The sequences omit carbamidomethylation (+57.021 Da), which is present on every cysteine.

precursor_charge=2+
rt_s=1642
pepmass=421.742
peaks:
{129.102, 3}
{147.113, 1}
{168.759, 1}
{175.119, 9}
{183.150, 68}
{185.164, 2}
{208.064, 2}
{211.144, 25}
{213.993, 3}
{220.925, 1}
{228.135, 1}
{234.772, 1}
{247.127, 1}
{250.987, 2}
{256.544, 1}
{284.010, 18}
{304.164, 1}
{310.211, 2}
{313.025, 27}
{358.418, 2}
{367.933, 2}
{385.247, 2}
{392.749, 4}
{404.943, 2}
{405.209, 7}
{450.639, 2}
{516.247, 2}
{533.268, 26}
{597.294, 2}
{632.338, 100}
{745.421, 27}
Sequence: PIVQTER
ID confidence: 0.99
Mods: none
Molecular formula: C36H63N11O12
Theoretical neutral mass: 841.4658 Da
Matched intensity: 77%
Organism: Homo sapiens
Precursor neutral mass: 841.469 Da
Stretches of unproven order: none
Ions assigned:
* 632.338 = y5+
* 183.150 = a2+
* 745.421 = y6+
* 533.268 = y4+
* 211.144 = b2+
* 175.119 = y1+
* 405.209 = y3+
* 310.211 = b3+
* 304.164 = y2+
* 228.135 = VQ internal

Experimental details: The sample comes from Homo sapiens. MS2 fragmentation method: HCD.